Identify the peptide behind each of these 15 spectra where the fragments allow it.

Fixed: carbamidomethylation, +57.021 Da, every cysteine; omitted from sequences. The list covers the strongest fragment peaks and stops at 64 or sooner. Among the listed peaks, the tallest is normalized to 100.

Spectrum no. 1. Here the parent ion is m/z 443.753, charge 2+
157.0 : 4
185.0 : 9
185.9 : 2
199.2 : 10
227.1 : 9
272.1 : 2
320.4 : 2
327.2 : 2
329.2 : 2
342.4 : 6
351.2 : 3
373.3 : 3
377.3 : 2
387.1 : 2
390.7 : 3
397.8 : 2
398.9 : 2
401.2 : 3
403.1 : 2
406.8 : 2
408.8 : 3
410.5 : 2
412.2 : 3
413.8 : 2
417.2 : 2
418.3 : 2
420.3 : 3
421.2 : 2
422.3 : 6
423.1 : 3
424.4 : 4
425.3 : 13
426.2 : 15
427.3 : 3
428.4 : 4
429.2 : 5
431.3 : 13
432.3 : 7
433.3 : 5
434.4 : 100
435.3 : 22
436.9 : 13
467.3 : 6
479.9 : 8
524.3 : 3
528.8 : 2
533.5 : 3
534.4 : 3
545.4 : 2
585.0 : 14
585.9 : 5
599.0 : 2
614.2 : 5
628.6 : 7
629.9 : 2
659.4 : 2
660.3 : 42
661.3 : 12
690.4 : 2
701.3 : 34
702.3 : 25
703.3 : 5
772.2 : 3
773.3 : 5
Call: LLDQELR, 55%
Peak labels: 417.2 = y3 | 545.4 = y4 | 660.3 = y5 | 773.3 = y6 | 227.1 = b2 | 157.0 = y1-H2O | 199.2 = a2 | 434.4 = precursor-H2O^2 | 661.3 = y5 M+1

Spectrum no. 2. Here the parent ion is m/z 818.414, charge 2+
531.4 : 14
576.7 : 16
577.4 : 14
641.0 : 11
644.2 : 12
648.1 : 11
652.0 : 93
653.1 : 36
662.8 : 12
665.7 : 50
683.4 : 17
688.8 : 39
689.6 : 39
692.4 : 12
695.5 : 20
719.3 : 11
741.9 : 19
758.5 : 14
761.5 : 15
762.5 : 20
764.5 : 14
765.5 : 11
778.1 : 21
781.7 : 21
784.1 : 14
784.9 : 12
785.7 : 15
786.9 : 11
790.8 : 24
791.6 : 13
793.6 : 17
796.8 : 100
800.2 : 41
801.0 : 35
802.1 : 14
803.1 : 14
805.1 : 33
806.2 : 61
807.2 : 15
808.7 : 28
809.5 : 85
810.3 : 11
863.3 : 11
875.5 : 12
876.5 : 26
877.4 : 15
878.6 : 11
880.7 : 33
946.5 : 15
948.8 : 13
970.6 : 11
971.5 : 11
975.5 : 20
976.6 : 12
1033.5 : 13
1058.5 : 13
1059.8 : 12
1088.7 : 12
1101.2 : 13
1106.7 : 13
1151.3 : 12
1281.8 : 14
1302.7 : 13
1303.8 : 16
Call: none found

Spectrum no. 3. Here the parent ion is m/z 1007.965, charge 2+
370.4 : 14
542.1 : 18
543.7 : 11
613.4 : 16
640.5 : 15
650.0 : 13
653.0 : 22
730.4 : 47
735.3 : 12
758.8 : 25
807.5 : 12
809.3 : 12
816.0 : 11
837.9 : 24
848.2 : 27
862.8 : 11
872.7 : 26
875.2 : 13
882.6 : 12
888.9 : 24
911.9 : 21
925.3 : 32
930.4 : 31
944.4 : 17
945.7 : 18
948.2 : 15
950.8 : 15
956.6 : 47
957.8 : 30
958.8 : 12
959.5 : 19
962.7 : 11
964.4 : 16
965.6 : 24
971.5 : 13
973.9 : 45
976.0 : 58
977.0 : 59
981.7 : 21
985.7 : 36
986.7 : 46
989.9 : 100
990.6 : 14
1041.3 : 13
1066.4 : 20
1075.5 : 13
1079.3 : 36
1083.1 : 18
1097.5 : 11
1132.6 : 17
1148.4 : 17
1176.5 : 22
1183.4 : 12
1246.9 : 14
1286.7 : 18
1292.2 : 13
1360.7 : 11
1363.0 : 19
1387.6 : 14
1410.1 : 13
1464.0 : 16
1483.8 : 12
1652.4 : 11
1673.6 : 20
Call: MEYQAEQGETLQM[Oxidation]ATIR, 40% or GGRKVDDMDPNGAFSFSSK, 5%
Different peptides fit this precursor.
Peak labels for the leading candidate: 1066.4 = b9 | 735.3 = y6 or b6-NH3

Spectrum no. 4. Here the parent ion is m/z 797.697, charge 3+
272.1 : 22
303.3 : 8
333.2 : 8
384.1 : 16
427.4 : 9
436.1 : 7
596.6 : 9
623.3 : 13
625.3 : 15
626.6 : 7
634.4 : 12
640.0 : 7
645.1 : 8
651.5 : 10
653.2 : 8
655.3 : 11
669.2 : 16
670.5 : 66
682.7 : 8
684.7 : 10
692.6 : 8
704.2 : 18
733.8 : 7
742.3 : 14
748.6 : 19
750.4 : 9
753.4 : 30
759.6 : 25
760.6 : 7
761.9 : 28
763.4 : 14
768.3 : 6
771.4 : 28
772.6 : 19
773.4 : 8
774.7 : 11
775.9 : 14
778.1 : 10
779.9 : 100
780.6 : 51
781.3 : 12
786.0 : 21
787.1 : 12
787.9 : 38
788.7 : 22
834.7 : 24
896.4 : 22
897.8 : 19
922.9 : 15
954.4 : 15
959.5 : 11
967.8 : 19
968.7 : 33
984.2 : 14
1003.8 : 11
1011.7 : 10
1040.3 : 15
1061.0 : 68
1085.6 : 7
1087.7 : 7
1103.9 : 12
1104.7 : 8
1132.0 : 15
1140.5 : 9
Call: [Acetyl]-AASNAGSSASSTNKEDSGGSGHTLR, 55%
Peak labels: 670.5 = y6 | 1003.8 = y21^2 | 272.1 = b3 | 759.6 = b9 | 760.6 = b9 M+1

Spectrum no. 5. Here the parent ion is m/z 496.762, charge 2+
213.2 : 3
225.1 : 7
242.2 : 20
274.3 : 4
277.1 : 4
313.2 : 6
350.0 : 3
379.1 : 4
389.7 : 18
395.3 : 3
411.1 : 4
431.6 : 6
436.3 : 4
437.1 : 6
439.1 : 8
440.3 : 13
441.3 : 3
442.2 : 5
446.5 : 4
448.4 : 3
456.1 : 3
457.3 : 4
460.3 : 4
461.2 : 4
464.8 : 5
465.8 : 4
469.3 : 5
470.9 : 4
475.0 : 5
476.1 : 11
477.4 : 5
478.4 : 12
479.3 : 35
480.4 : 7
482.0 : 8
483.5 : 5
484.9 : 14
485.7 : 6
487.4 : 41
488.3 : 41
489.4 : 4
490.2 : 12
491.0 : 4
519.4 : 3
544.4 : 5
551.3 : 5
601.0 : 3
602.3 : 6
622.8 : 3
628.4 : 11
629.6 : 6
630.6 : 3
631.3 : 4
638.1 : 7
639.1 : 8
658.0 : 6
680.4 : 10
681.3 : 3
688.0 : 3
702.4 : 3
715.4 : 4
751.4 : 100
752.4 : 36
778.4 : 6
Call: LQAENYVR, 90%
Elemental formula: C43H69N13O14
From protein: NAD(P)-binding domain-containing protein (KP509_19G005700, A0A8T2SLL4)
Organism: Ceratopteris richardii
Peak labels: 274.3 = y2 | 551.3 = y4 | 680.4 = y5 | 751.4 = y6 | 440.3 = y7^2 | 242.2 = b2 | 313.2 = b3 | 442.2 = b4 | 225.1 = b2-NH3 | 702.4 = b6-NH3 | 487.4 = precursor-H2O^2 | 681.3 = y5 M+1 | 752.4 = y6 M+1

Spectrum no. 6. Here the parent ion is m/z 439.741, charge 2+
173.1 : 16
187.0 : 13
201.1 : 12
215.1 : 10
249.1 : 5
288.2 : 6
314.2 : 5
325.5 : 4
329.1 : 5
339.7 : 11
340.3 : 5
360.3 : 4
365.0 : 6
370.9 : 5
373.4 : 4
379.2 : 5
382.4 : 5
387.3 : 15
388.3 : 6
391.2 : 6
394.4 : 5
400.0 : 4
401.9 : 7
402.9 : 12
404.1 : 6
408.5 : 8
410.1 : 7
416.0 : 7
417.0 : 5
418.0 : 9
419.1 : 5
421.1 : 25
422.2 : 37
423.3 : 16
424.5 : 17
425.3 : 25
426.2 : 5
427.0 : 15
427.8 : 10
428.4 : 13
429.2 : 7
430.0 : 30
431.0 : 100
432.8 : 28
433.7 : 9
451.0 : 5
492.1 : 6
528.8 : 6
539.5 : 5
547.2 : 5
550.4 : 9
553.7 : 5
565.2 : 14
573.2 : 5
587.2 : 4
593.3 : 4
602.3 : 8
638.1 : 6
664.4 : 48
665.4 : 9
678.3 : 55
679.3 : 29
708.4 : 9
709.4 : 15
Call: DVNYIVR, 50%
Peak labels: 387.3 = y3 | 550.4 = y4 | 664.4 = y5 | 215.1 = b2 | 329.1 = b3 | 492.1 = b4 | 187.0 = a2 | 431.0 = precursor-H2O^2 | 388.3 = y3 M+1 | 665.4 = y5 M+1

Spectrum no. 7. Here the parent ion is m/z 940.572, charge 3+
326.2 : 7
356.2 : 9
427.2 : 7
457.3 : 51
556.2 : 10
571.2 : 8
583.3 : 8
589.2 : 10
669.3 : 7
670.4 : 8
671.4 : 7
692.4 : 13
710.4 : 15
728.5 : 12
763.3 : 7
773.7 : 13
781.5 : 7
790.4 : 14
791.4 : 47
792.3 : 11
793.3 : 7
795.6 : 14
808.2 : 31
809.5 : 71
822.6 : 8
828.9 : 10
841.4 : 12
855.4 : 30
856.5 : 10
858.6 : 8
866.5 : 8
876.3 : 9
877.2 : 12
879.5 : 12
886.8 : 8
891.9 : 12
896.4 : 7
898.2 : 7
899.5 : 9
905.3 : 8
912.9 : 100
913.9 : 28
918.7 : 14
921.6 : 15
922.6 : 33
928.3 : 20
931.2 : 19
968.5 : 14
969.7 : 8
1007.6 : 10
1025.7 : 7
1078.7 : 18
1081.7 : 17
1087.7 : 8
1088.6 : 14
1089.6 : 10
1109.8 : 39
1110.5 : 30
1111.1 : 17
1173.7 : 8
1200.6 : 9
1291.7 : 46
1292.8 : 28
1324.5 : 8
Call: no peptide assigned

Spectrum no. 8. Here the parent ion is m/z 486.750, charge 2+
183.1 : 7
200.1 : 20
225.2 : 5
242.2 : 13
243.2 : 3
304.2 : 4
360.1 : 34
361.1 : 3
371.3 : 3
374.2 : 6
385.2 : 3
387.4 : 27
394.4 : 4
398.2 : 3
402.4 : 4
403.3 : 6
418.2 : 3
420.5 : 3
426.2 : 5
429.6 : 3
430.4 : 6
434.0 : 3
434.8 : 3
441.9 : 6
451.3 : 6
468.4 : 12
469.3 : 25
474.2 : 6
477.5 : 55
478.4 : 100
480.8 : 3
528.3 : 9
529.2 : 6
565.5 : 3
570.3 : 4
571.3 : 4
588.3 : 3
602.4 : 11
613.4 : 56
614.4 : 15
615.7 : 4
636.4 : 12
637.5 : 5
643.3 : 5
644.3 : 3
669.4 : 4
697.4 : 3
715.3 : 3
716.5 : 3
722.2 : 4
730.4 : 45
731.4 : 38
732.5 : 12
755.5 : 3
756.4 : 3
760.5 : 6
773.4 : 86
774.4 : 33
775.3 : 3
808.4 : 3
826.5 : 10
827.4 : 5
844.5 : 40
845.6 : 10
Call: AQCPIVER, 70%
Peak labels: 304.2 = y2 | 403.3 = y3 | 613.4 = y5 | 773.4 = y6 | 387.4 = y6^2 | 200.1 = b2 | 360.1 = b3 | 570.3 = b5 | 669.4 = b6 | 385.2 = y3-H2O | 755.5 = y6-H2O | 756.4 = y6-NH3 | 183.1 = b2-NH3 | 477.5 = precursor-H2O^2 | 361.1 = b3 M+1 | 614.4 = y5 M+1 | 774.4 = y6 M+1

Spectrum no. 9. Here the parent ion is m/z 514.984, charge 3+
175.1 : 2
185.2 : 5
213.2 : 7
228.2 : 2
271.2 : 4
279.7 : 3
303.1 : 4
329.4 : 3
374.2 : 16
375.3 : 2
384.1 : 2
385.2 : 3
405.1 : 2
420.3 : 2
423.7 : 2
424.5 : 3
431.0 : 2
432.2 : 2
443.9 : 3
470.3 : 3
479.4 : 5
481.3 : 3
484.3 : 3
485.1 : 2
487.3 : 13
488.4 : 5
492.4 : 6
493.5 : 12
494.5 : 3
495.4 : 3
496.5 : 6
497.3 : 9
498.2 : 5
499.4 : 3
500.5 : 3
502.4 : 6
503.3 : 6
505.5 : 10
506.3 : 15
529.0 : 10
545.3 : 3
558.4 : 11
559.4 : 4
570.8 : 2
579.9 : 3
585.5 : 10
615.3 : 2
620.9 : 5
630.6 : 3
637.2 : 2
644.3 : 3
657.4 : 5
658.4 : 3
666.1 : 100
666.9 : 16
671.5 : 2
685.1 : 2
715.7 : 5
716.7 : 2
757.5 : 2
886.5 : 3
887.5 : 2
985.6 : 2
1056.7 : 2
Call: LVETVISIFRPLR, 45%
Peak labels: 175.1 = y1 | 385.2 = y3 | 666.1 = y11^2 | 213.2 = b2 | 579.9 = b10^2 | 685.1 = b12^2 | 185.2 = a2

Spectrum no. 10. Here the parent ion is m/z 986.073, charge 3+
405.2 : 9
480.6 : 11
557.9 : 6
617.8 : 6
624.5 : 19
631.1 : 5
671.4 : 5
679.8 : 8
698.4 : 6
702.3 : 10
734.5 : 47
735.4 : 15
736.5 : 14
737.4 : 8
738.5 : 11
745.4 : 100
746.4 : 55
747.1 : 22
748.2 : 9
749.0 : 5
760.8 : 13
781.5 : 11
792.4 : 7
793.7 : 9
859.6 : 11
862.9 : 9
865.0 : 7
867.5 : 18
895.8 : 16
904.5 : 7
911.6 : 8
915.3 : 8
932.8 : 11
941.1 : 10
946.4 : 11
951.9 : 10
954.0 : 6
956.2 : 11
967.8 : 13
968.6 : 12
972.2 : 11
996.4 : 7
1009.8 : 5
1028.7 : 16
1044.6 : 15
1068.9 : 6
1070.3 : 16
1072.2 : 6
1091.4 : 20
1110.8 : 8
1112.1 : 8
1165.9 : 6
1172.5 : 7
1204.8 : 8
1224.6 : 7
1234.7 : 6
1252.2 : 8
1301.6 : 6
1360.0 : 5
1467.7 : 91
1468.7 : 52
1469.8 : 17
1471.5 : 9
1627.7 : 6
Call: no peptide assigned

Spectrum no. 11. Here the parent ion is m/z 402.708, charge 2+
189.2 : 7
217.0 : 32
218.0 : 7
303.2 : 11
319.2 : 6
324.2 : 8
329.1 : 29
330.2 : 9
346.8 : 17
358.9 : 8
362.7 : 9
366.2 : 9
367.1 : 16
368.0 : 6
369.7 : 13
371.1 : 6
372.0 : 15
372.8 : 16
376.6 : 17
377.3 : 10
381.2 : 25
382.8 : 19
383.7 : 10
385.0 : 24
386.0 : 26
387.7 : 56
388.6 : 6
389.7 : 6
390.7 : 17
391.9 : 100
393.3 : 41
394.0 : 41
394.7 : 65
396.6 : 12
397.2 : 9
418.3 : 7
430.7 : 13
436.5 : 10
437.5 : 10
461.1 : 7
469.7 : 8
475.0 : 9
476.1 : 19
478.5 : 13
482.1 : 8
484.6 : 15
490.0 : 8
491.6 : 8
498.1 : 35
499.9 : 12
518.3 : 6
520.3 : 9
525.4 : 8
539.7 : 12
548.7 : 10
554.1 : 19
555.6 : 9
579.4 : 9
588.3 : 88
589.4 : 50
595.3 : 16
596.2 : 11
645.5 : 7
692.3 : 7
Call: unknown

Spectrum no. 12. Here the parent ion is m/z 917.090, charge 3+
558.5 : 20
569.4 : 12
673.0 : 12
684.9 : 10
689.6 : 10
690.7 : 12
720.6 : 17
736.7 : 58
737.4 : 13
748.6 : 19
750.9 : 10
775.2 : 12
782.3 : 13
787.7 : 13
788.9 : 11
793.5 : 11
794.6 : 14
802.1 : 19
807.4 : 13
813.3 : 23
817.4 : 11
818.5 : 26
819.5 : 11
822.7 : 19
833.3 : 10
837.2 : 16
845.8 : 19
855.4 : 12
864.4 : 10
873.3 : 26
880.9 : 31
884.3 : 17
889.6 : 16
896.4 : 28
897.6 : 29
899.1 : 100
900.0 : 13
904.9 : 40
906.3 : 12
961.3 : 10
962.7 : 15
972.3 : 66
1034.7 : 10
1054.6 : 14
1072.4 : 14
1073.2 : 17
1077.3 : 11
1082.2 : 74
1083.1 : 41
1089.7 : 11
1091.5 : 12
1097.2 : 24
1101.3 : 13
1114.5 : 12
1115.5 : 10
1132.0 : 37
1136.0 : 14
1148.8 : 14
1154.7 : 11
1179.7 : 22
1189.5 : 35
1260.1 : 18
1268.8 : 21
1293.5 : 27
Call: none found

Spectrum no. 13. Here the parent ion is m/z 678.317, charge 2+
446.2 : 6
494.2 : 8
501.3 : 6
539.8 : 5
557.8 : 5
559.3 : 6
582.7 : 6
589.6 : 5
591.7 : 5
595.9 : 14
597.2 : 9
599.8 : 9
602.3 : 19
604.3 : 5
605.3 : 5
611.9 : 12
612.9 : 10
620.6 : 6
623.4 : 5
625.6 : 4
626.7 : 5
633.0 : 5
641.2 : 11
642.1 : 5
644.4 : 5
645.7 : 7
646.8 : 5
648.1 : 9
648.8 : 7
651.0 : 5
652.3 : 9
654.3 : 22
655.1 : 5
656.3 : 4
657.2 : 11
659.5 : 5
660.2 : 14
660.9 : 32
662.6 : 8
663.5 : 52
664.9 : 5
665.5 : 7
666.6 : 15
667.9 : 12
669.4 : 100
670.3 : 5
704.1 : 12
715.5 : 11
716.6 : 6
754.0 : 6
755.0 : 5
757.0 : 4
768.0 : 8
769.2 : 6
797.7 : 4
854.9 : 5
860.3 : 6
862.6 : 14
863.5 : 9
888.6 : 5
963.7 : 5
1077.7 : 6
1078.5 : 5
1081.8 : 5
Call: MEAVQEATYSAR, 55%
Peak labels: 597.2 = y5 | 559.3 = b5 | 860.3 = b8 | 669.4 = precursor-H2O^2

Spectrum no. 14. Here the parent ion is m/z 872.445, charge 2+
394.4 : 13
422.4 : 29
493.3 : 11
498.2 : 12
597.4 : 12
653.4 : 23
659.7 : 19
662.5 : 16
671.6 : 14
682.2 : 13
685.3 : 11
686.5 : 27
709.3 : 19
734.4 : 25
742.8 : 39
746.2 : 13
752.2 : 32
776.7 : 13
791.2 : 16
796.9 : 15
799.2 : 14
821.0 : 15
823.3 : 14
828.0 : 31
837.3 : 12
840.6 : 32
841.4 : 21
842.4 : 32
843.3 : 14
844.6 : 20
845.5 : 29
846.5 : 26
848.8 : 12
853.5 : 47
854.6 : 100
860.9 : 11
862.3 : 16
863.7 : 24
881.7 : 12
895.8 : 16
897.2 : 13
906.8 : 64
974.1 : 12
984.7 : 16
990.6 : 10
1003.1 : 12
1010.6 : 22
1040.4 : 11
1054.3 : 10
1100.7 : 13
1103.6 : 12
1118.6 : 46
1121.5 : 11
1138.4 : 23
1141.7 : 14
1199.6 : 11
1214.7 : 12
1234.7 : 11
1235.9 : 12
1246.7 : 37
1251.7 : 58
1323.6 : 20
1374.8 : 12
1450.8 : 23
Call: unassigned

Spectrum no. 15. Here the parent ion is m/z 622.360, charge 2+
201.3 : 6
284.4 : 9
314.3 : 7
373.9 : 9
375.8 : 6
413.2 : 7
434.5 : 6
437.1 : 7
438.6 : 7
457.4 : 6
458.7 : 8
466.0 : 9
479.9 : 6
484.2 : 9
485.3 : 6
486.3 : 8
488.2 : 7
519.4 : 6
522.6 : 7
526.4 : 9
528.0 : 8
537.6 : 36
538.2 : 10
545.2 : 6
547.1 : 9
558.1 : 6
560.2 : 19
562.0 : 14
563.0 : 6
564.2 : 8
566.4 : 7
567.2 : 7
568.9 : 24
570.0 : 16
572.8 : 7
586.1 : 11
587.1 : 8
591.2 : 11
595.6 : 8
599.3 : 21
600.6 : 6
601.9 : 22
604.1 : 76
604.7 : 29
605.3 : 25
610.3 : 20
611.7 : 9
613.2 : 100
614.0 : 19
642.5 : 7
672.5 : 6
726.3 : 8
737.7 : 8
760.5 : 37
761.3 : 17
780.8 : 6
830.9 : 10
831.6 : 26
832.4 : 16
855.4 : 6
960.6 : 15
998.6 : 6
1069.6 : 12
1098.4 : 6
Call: GLLGANSKTQVR, 65%
Peak labels: 960.6 = y9 | 537.6 = y10^2 | 284.4 = b3 | 526.4 = b6 | 1069.6 = b11 | 486.3 = y4-NH3

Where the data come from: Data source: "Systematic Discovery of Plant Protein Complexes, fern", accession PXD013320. Organism(s): Ceratopteris richardii. Digest: trypsin. The instrument in this experiment was Orbitrap Fusion. The fragment scans are low resolution (about ±0.5 m/z).